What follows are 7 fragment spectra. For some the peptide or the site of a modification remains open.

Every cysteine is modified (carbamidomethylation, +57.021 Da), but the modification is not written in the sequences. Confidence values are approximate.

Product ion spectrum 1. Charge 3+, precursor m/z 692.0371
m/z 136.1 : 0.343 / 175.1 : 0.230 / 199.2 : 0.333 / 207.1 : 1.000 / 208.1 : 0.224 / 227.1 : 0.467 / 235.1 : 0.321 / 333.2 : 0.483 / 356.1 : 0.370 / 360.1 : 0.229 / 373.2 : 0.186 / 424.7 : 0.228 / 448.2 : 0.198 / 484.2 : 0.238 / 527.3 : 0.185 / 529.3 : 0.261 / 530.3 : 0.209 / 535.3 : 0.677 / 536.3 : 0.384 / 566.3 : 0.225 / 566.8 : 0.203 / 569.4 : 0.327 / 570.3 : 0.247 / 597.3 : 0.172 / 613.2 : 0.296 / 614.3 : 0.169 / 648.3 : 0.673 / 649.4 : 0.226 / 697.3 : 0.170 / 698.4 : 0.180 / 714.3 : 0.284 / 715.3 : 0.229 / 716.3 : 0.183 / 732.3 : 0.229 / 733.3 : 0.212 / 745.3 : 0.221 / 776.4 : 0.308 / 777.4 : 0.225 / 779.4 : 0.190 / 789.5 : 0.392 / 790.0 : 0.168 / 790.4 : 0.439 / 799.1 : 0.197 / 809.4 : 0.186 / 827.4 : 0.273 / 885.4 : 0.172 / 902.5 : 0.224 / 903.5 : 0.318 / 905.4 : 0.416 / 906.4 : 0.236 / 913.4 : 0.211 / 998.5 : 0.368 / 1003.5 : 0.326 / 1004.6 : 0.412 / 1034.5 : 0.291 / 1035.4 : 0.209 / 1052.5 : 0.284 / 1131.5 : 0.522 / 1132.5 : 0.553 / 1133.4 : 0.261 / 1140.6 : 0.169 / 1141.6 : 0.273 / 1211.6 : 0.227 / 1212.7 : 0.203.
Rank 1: SFEDALTVAHTIGYPVVVR
Confidence: very strong, 99%
Peak labels:
136.1,imm(Y)
175.1,y1
207.1,a2
235.1,b2
373.2,y3
569.4,y5
732.3,y6
789.5,y7
885.4,y8-NH3
902.5,y8
1003.5,y9
1140.6,y10
1211.6,y11
1212.7,y11 isotope

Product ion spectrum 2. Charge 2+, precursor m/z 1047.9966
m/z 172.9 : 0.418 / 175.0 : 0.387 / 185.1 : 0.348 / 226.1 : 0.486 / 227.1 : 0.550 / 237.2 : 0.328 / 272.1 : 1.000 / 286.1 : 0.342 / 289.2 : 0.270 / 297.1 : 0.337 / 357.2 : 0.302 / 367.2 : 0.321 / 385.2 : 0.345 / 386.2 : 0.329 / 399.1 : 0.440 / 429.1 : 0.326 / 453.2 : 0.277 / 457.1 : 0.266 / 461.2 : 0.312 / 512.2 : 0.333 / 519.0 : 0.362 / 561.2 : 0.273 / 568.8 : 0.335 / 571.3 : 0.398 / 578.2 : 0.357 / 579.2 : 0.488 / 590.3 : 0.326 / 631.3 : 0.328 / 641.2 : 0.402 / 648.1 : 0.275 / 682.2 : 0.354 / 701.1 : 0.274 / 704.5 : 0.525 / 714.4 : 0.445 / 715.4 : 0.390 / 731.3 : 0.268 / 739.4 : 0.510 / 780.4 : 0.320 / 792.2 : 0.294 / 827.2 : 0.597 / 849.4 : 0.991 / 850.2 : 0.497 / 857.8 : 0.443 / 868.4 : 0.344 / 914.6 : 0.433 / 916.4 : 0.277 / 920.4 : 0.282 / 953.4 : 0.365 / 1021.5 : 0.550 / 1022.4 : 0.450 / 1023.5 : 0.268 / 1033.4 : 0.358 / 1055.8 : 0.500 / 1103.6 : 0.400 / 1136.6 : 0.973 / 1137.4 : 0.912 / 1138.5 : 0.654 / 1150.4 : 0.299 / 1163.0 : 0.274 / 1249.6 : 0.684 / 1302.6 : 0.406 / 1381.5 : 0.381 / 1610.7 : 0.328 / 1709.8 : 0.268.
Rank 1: TAVLVDDMIDTAGTICEGGR with an M+1 precursor
Confidence: very strong, 99%
Peak labels:
175.0,y1
272.1,b3
289.2,y3
367.2,b4-H2O
385.2,b4
561.2,y5-NH3
568.8,y11²⁺
578.2,y5
714.4,b7
792.2,y7
849.4,y8
850.2,y8 isotope
920.4,y9
1021.5,y10
1022.4,y10 isotope
1136.6,y11
1249.6,y12
1302.6,b13
1610.7,y15
1709.8,y16

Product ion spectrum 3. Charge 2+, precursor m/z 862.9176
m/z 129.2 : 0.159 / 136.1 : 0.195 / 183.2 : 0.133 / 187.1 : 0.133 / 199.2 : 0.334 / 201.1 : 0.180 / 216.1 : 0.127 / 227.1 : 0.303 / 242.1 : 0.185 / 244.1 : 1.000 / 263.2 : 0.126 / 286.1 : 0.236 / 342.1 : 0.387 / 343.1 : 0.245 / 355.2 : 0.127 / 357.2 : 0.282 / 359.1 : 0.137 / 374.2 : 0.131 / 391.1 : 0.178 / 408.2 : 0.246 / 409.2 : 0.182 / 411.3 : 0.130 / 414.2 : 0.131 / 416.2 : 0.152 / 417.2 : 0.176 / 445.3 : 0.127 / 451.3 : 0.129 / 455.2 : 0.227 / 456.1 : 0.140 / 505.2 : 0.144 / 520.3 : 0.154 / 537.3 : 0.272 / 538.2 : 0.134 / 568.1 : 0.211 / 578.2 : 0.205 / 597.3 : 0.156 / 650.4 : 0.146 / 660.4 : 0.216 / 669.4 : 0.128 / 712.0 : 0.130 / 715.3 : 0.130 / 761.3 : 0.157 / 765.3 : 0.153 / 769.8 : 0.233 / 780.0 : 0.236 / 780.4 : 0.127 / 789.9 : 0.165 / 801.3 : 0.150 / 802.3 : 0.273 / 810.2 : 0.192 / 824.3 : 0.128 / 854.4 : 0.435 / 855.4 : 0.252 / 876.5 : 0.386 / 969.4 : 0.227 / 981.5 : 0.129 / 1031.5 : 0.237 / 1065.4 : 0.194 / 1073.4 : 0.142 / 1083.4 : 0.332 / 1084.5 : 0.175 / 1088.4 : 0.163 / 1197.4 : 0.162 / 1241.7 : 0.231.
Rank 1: GWVADINN[Deamidated]GFLENFK
Confidence: strong, 95%
Peak labels:
216.1,a2
244.1,b2
343.1,b3
408.2,y3
414.2,b4
537.3,y4
650.4,y5
854.4,y7
855.4,y7 isotope
969.4,y8
1083.4,y9
1084.5,y9 isotope

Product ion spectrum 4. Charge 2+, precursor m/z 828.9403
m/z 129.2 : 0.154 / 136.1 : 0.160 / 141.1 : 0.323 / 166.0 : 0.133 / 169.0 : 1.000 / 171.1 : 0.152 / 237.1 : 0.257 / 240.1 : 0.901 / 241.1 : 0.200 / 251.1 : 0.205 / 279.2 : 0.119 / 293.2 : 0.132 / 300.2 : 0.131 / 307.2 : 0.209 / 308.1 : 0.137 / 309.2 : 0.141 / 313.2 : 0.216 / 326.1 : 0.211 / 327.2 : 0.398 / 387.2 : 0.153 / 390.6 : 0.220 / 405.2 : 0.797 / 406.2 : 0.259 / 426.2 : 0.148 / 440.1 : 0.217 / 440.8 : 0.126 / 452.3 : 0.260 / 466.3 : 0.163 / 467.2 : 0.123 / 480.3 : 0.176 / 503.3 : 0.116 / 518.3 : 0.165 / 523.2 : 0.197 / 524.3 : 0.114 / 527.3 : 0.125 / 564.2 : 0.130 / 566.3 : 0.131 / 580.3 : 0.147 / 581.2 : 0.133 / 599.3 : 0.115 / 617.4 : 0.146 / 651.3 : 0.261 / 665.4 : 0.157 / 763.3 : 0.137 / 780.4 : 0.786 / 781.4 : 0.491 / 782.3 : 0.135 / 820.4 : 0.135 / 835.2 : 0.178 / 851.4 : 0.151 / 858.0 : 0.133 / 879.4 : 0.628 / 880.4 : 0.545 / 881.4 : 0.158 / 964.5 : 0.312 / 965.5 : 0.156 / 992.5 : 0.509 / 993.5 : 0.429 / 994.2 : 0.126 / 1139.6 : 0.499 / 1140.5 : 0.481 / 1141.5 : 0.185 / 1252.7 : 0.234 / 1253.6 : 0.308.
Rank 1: HLSNAGAEVLFIPAAF
Confidence: very strong, 99%
Peak labels:
166.0,y1
237.1,y2
251.1,b2
308.1,y3
387.2,y4-H2O
405.2,y4
406.2,y4 isotope
452.3,b4
518.3,y5
523.2,b5
580.3,b6
651.3,b7
665.4,y6
763.3,b8-NH3
780.4,b8
781.4,b8 isotope
851.4,a9
879.4,b9
992.5,b10
1139.6,b11
1252.7,b12

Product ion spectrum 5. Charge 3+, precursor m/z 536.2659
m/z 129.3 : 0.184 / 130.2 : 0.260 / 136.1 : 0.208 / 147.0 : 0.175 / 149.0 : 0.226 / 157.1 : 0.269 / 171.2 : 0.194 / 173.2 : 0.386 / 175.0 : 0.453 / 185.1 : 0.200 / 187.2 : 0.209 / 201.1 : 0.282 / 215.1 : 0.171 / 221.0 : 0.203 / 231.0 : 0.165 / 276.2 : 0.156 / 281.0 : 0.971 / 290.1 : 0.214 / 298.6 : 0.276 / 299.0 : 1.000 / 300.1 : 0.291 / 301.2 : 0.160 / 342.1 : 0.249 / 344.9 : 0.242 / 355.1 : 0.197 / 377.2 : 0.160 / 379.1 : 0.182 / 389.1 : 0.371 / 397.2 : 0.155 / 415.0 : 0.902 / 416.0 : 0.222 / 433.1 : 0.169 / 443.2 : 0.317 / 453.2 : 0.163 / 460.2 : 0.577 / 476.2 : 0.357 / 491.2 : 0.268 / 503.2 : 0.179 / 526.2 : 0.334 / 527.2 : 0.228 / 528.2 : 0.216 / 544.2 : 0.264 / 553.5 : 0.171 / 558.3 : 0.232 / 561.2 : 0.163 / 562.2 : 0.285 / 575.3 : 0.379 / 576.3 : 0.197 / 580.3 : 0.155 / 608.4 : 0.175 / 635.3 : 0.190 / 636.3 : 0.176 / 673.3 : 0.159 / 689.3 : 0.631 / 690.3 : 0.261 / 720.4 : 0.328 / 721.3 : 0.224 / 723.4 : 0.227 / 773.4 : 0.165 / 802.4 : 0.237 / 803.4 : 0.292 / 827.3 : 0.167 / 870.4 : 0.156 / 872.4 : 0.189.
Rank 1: EAITM[Oxidation]LEINDAVDR with an M+1 precursor
Confidence: very strong, 99%
Peak labels:
157.1,y1-H2O
173.2,a2
175.0,y1
201.1,b2
290.1,y2
389.1,y3
397.2,b4-H2O
443.2,y4-NH3
460.2,y4
544.2,b5-H2O
562.2,b5
575.3,y5
689.3,y6
690.3,y6 isotope
802.4,y7

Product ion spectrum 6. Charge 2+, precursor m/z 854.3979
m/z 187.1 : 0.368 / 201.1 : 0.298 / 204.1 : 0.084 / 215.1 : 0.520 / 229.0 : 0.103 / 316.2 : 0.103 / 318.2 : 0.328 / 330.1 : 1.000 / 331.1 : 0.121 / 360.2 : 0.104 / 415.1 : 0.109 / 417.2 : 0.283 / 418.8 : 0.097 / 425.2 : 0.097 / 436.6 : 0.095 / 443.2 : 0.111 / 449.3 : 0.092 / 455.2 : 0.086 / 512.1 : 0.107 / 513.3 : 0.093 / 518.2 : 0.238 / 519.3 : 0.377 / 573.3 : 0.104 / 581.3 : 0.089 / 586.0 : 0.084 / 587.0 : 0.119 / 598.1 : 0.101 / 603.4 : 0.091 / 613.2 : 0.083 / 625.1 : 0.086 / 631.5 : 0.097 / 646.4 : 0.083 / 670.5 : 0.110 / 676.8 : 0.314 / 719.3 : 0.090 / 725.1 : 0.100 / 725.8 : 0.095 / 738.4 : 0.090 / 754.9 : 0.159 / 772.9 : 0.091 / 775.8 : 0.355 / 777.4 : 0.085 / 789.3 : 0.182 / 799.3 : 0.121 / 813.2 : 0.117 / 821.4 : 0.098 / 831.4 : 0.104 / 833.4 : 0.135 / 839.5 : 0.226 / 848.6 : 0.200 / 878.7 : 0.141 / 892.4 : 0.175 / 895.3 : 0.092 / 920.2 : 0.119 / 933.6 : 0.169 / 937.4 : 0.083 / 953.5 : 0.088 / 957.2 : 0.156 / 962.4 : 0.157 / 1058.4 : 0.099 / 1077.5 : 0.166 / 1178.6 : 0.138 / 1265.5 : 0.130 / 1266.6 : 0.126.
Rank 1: DVDISTDEN[Deamidated]SITVNGK
Confidence: weak, 60%
Also possible: anything else [weak, 40%]
Peak labels:
187.1,a2
204.1,y2
215.1,b2
318.2,y3
330.1,b3
415.1,a4
417.2,y4
425.2,b4-H2O
443.2,b4
512.1,b5-H2O
518.2,y5
613.2,b6-H2O
833.4,y8
962.4,y9
1077.5,y10
1178.6,y11
1265.5,y12
1266.6,y12 isotope

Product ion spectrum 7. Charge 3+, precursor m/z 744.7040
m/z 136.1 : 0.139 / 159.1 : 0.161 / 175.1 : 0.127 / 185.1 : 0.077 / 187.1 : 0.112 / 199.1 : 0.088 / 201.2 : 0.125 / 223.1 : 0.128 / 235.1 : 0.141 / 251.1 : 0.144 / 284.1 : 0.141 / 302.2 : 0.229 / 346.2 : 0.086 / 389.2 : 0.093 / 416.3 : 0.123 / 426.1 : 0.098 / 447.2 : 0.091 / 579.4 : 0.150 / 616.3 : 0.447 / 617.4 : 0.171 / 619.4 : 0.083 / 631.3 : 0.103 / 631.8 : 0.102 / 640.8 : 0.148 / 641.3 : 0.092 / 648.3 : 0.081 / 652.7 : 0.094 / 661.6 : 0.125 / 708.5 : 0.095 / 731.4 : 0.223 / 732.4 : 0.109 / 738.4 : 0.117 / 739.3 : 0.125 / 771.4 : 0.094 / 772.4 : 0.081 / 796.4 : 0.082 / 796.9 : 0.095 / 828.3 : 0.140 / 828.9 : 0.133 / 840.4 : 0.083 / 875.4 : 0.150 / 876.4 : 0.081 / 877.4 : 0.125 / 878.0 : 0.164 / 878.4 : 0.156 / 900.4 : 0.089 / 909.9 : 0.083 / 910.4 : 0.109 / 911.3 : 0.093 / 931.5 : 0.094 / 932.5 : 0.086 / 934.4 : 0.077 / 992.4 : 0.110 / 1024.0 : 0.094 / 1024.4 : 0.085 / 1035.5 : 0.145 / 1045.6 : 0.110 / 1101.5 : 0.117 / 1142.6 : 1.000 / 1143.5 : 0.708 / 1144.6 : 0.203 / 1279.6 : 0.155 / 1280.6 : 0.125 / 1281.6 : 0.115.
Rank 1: VSDLYDM[Oxidation]IHPNSLN[Deamidated]NLTIR
Confidence: moderate, 75%
Also possible: VSDLYDM[Oxidation]IHPNSLNN[Deamidated]LTIR [very weak, 20%]
The fragments leave the site open.
Peak labels, assuming the first:
136.1,imm(Y)
159.1,a2
175.1,y1
187.1,b2
284.1,b3-H2O
302.2,b3
389.2,y3
616.3,y5
617.4,y5 isotope
640.8,y11²⁺
731.4,y6
732.4,y6 isotope
840.4,b7
909.9,y15²⁺
931.5,y8
1024.0,y17²⁺
1045.6,y9
1142.6,y10
1143.5,y10 isotope
1279.6,y11
1280.6,y11 isotope

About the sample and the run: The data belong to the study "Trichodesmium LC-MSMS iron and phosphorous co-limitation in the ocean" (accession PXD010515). The specimen is from Trichodesmium erythraeum IMS101. Sample conditions: strain: IMS101. Protein digestion was performed with trypsin. Mass spectrometer used: Orbitrap Fusion. MS2 resolution: low (0.5 m/z tolerance).